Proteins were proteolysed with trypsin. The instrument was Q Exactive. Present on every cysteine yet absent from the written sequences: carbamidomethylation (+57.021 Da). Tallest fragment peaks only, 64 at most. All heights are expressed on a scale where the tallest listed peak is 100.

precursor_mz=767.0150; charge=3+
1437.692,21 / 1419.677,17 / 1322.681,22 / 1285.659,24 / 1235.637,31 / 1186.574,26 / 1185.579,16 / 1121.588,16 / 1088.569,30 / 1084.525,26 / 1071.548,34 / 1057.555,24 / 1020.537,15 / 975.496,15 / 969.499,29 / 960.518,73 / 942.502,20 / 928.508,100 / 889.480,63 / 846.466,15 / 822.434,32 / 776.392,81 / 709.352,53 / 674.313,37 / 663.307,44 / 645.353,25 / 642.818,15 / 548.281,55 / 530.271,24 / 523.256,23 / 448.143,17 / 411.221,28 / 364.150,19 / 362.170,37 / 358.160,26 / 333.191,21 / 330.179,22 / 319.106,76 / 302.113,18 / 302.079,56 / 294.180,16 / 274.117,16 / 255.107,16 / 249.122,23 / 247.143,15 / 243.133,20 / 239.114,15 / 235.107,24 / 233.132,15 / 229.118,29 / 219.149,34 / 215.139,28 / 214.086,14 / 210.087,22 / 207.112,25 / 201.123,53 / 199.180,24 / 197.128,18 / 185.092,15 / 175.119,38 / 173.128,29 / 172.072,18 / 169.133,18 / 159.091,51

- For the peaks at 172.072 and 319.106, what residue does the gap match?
  Delta = 147.034; match: methionine (M) with oxidation (residue mass 147.035).

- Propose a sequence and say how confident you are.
  NGM(ox)IEDWDSFQAILDHTYK (confidence 99%)

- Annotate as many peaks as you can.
  411.221	y3 +TYK
548.281	y4 +H
663.307	y5 +D
776.392	y6 +L
889.480	y7 +I
960.518	y8 +A
1088.569	y9 +Q
1235.637	y10 +F
1322.681	y11 +S
1437.692	y12 +D
172.072	b2 +NG
319.106	b3 +M(ox)
530.271	y4-H2O
942.502	y8-H2O
1071.548	y9-NH3
1419.677	y12-H2O
255.107	b3-CH4SO
302.079	b3-NH3
358.160	internal-IED
159.091	W immonium

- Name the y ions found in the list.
  y3, y4, y5, y6, y7, y8, y9, y10, y11 and y12.

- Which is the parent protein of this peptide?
  Actin-like protein 6A (actl6a, A0A8M2BD91), residues 90 to 108.